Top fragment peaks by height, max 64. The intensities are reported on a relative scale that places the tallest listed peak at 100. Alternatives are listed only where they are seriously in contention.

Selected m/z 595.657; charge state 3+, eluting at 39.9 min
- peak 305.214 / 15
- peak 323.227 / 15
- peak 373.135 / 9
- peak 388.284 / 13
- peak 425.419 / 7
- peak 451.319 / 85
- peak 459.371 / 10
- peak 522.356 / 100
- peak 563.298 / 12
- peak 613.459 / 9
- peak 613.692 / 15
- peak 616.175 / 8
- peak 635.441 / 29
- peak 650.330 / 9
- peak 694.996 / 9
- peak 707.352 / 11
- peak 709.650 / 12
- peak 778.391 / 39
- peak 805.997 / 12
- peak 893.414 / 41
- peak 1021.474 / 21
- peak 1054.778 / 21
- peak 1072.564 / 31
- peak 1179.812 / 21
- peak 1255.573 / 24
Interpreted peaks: {"522.356": "y2", "451.319": "y1", "893.414": "b6", "778.391": "b5", "635.441": "y3", "1021.474": "b7", "305.214": "tag ion", "563.298": "b2", "707.352": "b4", "650.330": "b3", "373.135": "int DQE"}
Call: [+304.2071]-EESGADQELAK[+304.2071]
Probability: 99%
PTMs: a TMTpro tag on the N-terminus and a TMTpro tag on K11
Share of listed intensity explained: 64%
Cleavages seen: 9 of 10
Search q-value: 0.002
Species: Homo sapiens
Neutral mass: 1783.949 Da

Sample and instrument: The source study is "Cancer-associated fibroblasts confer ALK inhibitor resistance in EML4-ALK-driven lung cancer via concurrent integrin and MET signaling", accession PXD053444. Source species: Homo sapiens. Conditions of this sample: run type: fraction series; extract: whole proteome (no phospho-enrichment); tmt channels: vehicle (DMSO) or ALK inhibitor (AL1), monoculture or coculture with fibroblasts, 4 replicates each; fraction: 03. Cleavage enzyme: trypsin. Acquired on Q Exactive.